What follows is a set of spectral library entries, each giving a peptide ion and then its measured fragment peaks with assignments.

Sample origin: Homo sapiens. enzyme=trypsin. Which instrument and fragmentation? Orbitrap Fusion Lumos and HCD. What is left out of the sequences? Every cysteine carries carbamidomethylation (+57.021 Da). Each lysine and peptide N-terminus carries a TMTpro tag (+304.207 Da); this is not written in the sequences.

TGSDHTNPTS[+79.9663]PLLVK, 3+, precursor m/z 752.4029
110.071: 104 = immonium H
153.102: 69
178.400: 93
183.148: 59 = int(PL-CO)
201.105: 103
211.143: 60 = int(PL)
229.100: 97
230.169: 91
250.118: 110
280.165: 207
305.213: 80 = cleaved tag
324.227: 68 = int(PLL)
366.105: 61 = int(PTS[+79.9663])
387.706: 139
393.249: 61
401.704: 289 = b5^2
429.224: 108
430.214: 95
438.230: 71
443.222: 376 = b6-H2O^2
450.317: 65
451.319: 995 = y1
452.227: 315 = b6^2
456.254: 64
471.818: 358 = y6-H3PO4^2
486.245: 87
486.737: 62
487.236: 161
495.251: 131
500.243: 698 = b7-H2O^2
509.249: 862 = b7^2
548.247: 59
548.770: 58 = b8-H2O^2
549.385: 57
550.388: 833 = y2
552.367: 239
557.775: 257 = b8^2
590.288: 57
599.293: 114 = b9-H2O^2
608.300: 88 = b9^2
609.880: 88
619.857: 107 = y8^2
620.797: 89
624.799: 108
625.291: 86
633.804: 503
642.810: 367 = b10-H3PO4^2
663.471: 729 = y3
665.342: 529 = b4
682.330: 127
683.407: 269
699.063: 76
699.269: 72
699.393: 138
705.067: 142
707.734: 166
708.064: 333
713.739: 728
719.742: 67 = precursor-H3PO4^3
724.874: 79
725.866: 58
727.780: 70
738.872: 165
774.405: 74 = a5
776.555: 175 = y4
782.868: 71
792.301: 106
795.415: 91
796.867: 87 = b12^2
802.400: 278 = b5
814.447: 72
828.346: 69
833.820: 85
841.289: 78
859.421: 60
868.329: 197
872.603: 70
873.607: 1000 = y5
875.453: 62 = a6
877.335: 76
882.809: 65
885.436: 56 = b6-H2O
903.447: 214 = b6
911.500: 267
917.318: 120
926.323: 61
942.629: 453 = y6-H3PO4
989.492: 75 = a7
990.036: 81
992.544: 74
999.479: 153 = b7-H2O
1017.490: 828 = b7
1018.455: 109
1025.666: 270
1043.675: 58 = y7-H3PO4
1096.703: 118
1116.429: 88
1122.719: 83
1238.706: 66 = y8
1284.611: 109 = b10-H3PO4
ID confidence: 0.98